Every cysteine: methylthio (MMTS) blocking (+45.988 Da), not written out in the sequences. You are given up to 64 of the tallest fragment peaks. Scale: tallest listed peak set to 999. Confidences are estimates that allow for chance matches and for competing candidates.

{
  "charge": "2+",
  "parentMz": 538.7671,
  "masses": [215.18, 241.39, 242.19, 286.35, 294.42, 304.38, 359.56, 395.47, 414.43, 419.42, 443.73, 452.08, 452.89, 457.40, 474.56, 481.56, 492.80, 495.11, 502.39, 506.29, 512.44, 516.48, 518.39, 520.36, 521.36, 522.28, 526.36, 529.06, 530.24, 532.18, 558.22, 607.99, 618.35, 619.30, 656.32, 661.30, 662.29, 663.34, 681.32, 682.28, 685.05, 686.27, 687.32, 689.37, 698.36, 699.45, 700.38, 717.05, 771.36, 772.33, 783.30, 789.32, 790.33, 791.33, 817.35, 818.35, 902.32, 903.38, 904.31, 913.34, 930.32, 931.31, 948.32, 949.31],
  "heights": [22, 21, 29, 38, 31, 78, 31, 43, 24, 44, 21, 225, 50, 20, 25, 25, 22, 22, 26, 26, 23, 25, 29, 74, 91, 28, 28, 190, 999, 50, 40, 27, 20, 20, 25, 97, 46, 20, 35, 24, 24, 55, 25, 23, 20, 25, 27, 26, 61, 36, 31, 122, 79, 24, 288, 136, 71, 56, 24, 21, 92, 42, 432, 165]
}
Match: KMMQYTFK (0.99)
PTMs: none
Monoisotopic mass: 1075.5195 Da
Precursor mass error: +0.2 ppm
Bonds covered: 7 of 7
Protein: Uncharacterized protein (BEMITA_LOCUS6116, A0A9P0F3V8)
Location: 258-265
Species: Bemisia tabaci
Precursor neutral mass: 1075.520 Da
Order taken from the database: none
Matched peaks:
558.22  y4
686.27  y5
817.35  y6
948.32  y7
682.28  b5
783.30  b6
930.32  b7
913.34  b7-NH3
902.32  a7
687.32  y5 isotope
818.35  y6 isotope
949.31  y7 isotope

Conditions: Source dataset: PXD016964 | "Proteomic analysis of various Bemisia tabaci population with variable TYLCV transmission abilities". Organism(s): Bemisia tabaci. The sample: material: whole adult insects; medium: cotton seedlings. Proteins were cut into peptides with trypsin. Which instrument? LTQ Orbitrap Velos. Fragment m/z values are accurate only to about 0.5.